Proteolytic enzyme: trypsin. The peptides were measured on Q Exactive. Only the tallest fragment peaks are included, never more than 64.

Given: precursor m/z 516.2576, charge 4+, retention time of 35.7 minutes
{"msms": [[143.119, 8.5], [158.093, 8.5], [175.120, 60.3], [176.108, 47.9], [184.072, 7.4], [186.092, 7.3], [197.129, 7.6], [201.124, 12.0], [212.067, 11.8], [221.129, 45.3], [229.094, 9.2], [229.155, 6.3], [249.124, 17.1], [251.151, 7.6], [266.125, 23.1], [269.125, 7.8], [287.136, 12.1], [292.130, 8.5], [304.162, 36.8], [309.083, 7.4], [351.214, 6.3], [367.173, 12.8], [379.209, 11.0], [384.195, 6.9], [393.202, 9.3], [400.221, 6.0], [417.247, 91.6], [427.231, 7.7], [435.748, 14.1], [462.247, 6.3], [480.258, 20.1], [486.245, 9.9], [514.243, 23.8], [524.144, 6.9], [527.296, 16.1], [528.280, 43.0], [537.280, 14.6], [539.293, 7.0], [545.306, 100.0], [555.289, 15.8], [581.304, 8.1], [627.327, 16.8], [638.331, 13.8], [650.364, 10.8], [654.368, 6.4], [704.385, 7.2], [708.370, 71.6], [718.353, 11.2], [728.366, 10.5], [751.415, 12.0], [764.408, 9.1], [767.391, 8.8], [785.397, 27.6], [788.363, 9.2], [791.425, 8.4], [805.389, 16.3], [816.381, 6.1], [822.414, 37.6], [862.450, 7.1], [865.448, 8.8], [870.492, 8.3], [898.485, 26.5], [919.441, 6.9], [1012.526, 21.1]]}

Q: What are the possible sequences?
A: FTGAHITGLNNNNYQIER
Confidence in the match: 99%

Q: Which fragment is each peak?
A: 545.306: y4, 417.247: y3, 708.370: y5, 175.120: y1, 221.129: a2, 528.280: y4-NH3, 822.414: y6, 304.162: y2, 785.397: b8, 898.485: b9, 514.243: b5, 266.125: internal GAH, 1012.526: b10, 249.124: b2, 627.327: b6, 805.389: y6-NH3, 527.296: y4-H2O, 367.173: internal TGAH, 287.136: y2-NH3, 718.353: y12++, 379.209: internal GAHI, 486.245: a5, 393.202: b8++, 229.094: internal NN, 767.391: b8-H2O, 158.093: y1-NH3, 292.130: internal YQ, 870.492: a9, 251.151: internal HI, 384.195: b8-H2O++, 400.221: y3-NH3